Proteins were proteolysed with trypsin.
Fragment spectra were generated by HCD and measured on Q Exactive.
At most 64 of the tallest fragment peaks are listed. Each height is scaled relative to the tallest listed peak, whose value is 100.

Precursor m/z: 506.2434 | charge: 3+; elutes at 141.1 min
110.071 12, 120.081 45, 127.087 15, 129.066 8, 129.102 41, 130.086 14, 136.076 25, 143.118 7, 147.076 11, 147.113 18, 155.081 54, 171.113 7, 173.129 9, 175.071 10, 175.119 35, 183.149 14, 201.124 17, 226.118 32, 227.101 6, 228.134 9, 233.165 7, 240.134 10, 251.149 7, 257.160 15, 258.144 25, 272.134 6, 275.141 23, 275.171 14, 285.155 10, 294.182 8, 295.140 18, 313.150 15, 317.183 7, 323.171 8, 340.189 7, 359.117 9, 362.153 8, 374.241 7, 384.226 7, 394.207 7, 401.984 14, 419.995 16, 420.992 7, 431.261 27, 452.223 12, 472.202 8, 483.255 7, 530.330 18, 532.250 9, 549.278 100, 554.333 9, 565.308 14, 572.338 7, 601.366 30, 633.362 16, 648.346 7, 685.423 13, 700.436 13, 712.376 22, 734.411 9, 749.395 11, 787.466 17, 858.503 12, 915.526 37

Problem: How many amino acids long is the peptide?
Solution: 13 residues in total.

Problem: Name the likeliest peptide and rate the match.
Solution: {"SSDSIFMTVPYNR": "99%"}

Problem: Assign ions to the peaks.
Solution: 175.119 [y1], 452.223 [y3], 549.278 [y4], 275.141 [y4²⁺], 648.346 [y5], 749.395 [y6], 175.071 [b2], 272.134 [y2-NH3], 532.250 [y4-NH3], 359.117 [b4-H2O], 472.202 [b5-H2O], 147.076 [a2], 120.081 [imm F], 136.076 [imm Y]

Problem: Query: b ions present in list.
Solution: b2.

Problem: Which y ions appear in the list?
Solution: y1, y3, y4, y5 and y6.